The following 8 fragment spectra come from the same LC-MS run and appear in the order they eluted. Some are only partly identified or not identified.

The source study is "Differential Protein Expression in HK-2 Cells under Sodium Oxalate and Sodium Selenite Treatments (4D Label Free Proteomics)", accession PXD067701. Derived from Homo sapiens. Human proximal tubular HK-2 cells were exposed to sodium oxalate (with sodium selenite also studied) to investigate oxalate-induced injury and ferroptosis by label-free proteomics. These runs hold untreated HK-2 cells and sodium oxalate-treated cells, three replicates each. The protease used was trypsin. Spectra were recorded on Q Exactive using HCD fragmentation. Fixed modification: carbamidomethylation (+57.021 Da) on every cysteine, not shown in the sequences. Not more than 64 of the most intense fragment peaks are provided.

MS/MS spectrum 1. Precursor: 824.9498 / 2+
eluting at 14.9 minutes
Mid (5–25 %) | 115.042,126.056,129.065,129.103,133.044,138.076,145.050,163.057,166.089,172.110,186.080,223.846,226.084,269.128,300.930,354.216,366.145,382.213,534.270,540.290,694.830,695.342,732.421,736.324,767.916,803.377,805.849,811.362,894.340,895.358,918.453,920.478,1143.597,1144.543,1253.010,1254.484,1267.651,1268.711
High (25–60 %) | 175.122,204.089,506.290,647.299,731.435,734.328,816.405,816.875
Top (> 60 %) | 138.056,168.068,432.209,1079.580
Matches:
* GGPGLSTPGGHPKPPHR, probability 80%
* something else, probability 20%
Precursor neutral mass: 1647.885 Da
Explained peaks: y1 (175.12), y4 (506.29), y6 (731.44), y10 (1079.58), y10^2+ (540.29), y12 (1267.65), y15^2+ (767.92), b4 (269.13), b5 (382.21), b11 (918.45), b13 (1143.60), a5 (354.22)

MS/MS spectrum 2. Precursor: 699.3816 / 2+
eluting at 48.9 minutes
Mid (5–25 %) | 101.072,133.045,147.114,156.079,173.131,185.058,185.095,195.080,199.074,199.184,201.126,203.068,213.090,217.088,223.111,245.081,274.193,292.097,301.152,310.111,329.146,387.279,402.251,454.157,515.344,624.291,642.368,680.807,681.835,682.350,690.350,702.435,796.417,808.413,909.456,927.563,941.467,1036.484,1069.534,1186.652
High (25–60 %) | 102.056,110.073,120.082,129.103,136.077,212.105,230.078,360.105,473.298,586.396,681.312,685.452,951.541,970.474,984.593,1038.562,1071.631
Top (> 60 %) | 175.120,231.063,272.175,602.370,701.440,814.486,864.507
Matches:
* NPDSGLEVLAVQR, probability 99%
Monoisotopic mass: 1396.7310 Da; Cleavages seen: 7 of 12; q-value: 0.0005; Protein: ATP-dependent RNA helicase DHX33 (DHX33, Q9H6R0); Precursor neutral mass: 1396.749 Da; Residues the ladder does not order: N1-P2, E7-A10, V11-Q12
Explained peaks: y1 (175.12), y3 (402.25), y7 (814.49), y8 (927.56), y9 (984.59), y10 (1071.63), y11 (1186.65), b2 (212.11), b2-NH3 (195.08), b3-NH3 (310.11), b5-NH3 (454.16), Q immonium (101.07), E immonium (102.06)

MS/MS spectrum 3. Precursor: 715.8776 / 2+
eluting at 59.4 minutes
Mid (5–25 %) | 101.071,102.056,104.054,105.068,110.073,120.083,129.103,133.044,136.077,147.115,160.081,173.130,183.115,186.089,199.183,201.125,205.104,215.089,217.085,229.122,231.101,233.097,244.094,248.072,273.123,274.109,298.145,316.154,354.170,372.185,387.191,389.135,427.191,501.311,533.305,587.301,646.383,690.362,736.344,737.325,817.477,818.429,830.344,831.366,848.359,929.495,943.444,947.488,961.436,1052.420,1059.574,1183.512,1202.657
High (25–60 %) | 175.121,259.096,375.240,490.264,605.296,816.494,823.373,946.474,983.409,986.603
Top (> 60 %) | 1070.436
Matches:
* EEILQQSLWER, probability 99%
Monoisotopic mass: 1429.7201 Da; Cleavages seen: 6 of 10; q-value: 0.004; Protein: Dynamin-like GTPase OPA1, mitochondrial (OPA1, O60313); Precursor neutral mass: 1429.741 Da; Residues the ladder does not order: S7-E10
Explained peaks: y1 (175.12), y5 (690.36), y6 (818.43), y7 (946.47), y8 (1059.57), b2 (259.10), b3 (372.19), b3-H2O (354.17), a1 (102.06), a2 (231.10), Q immonium (101.07)

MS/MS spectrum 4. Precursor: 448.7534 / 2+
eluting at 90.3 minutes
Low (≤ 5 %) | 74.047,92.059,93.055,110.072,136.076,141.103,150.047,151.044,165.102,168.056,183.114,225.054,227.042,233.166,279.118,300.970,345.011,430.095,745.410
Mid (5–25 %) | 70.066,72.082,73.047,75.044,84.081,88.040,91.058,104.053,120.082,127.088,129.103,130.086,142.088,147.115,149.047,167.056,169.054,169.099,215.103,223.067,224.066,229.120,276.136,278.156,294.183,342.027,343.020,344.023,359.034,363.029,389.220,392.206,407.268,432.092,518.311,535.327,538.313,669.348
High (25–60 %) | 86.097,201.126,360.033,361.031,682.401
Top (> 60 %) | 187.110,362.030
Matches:
* DVFQLFK, probability 80%
* something else, probability 20%
Precursor neutral mass: 895.492 Da
Explained peaks: y1 (147.12), y2 (294.18), y3 (407.27), y4 (535.33), y5 (682.40), b2 (215.10), y1-H2O (129.10), y1-NH3 (130.09), a1 (88.04), a2 (187.11), internal FQL (389.22), V immonium (72.08), K-NH3 immonium (84.08), L/I immonium (86.10), F immonium (120.08)

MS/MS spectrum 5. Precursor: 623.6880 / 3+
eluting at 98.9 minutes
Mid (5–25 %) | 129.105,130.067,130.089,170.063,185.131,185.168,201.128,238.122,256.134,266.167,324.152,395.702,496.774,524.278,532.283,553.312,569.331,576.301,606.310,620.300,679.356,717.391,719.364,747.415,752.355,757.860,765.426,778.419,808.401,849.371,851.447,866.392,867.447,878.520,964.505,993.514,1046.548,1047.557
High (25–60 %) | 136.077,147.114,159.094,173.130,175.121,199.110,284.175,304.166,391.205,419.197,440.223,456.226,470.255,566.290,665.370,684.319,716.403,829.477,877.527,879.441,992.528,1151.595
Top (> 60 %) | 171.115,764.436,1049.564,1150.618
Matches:
* SRPDPPSAAILVVYLDR, probability 99%
Monoisotopic mass: 1868.0156 Da; Cleavages seen: 8 of 16; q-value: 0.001; Protein: Extended synaptotagmin-1 (ESYT1, Q9BSJ8); Precursor neutral mass: 1868.042 Da; Residues the ladder does not order: S1-D4, P5-A8, Y14-D16
Explained peaks: y1 (175.12), y4 (566.29), y5 (665.37), y6 (764.44), y7 (877.53), b4 (456.23), b8 (808.40), b9 (879.44), b9^2+ (440.22), b10 (992.53), b10^2+ (496.77), b11^2+ (553.31), y6-NH3 (747.42), b7-H2O (719.36), b8-H2O^2+ (395.70), a9 (851.45), internal PSA-H2O (238.12), internal PSA (256.13), Y immonium (136.08)

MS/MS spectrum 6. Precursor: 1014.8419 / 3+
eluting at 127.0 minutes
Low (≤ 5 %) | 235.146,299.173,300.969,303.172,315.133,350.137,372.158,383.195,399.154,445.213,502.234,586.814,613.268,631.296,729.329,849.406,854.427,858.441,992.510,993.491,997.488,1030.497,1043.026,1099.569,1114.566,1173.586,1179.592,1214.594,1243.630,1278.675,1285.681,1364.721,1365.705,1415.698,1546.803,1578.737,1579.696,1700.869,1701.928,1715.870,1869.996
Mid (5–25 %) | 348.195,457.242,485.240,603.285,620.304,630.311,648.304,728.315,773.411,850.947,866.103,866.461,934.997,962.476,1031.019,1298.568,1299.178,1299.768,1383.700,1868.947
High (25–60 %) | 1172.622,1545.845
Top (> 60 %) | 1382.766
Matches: not identified
Precursor neutral mass: 3041.504 Da

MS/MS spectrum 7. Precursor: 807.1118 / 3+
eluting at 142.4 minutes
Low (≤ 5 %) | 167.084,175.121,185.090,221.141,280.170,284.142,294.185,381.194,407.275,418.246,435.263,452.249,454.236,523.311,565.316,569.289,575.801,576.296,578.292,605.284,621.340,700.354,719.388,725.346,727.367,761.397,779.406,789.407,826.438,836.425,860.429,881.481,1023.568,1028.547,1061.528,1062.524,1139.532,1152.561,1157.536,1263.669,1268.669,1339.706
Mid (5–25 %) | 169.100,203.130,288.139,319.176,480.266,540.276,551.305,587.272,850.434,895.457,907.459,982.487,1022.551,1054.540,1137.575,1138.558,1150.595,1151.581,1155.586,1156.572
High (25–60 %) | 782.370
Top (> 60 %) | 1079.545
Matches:
* EPLLWELFLQAGPVVNTHMPK, probability 65%
* something else, probability 35%
Precursor neutral mass: 2418.314 Da
Explained peaks: y6 (727.37), y7 (826.44), y9 (1022.55), y10^2+ (540.28), y11 (1150.60), y11^2+ (575.80), b7 (881.48), b8 (1028.55), y8-H2O^2+ (454.24), y10-NH3 (1062.52), y14-NH3^2+ (761.40), b4-H2O (435.26), b5-H2O (621.34), b19-H2O^2+ (1079.55)

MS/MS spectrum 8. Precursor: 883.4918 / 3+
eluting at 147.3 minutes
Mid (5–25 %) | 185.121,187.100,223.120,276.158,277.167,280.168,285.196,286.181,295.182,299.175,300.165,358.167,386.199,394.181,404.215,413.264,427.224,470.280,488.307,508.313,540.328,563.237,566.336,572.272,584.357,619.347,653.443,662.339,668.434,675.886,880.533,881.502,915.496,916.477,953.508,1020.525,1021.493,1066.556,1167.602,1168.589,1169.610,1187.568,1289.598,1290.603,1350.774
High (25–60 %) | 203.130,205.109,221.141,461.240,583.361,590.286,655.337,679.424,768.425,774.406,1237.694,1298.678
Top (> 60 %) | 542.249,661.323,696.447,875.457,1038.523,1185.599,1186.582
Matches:
* IK[+43.0058]QGLLPSLEDLLFYTIAEGQEK, probability 80%
* [+43.0058]-IKQGLLPSLEDLLFYTIAEGQEK, probability 5%
The peaks do not settle the modification site.
Protein: Glutaminase kidney isoform, mitochondrial (GLS, O94925); Precursor neutral mass: 2647.454 Da
Explained peaks, taking the likeliest candidate: y2 (276.16), y3 (404.22), y4 (461.24), y5 (590.29), y6 (661.32), y7 (774.41), y8 (875.46), y9 (1038.52), y10 (1185.60), y11 (1298.68), b2 (285.20), b4 (470.28), b5 (583.36), b6 (696.45), b8 (880.53), b11 (1237.69), b11^2+ (619.35), b12 (1350.77), b12^2+ (675.89), y5-H2O (572.27), y9-NH3 (1021.49), b5-NH3 (566.34), b6-NH3 (679.42), b9-H2O^2+ (488.31), internal TIA (286.18), internal QGL (299.18), internal LED (358.17), internal PSLE (427.22), internal PSLED (542.25), internal PSLEDL (655.34)